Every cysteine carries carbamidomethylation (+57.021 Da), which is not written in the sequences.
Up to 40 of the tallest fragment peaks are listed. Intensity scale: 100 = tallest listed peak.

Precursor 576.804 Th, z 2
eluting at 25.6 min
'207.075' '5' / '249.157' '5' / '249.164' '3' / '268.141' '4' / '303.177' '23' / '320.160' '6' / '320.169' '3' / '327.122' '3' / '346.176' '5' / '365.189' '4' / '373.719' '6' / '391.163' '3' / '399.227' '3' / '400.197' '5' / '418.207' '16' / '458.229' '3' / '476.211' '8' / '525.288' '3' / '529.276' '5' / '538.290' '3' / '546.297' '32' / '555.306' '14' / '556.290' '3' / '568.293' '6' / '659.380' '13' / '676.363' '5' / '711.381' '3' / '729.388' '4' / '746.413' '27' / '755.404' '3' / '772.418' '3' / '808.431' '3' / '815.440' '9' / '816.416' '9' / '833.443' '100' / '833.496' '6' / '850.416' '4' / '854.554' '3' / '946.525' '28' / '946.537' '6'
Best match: (carb)-YISSLKDQR
Est. probability: 0.85
Theoretical neutral mass: 1151.5935 Da | Explained intensity: 70% | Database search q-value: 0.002 | Neutral mass: 1151.593 Da | Stretches of unproven order: Q8-R9
Annotation:
303.177	y2
418.207	y3
546.297	y4
659.380	y5
746.413	y6
833.443	y7
946.537	y8
207.075	b1
320.160	b2
850.416	b7
400.197	y3-H2O
529.276	y4-NH3
729.388	y6-NH3
815.440	y7-H2O
816.416	y7-NH3
476.211	b4-H2O
568.293	prec-NH3++

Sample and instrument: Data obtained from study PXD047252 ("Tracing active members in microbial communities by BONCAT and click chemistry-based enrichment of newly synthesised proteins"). The study's record names Saccharomyces cerevisiae and Escherichia coli str. K-12 substr. W3110. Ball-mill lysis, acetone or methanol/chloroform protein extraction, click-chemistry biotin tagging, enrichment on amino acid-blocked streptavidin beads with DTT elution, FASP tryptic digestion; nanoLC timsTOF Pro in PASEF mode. The protease used was trypsin. Tandem mass spectra were obtained on Bruker Daltonics timsTOF series.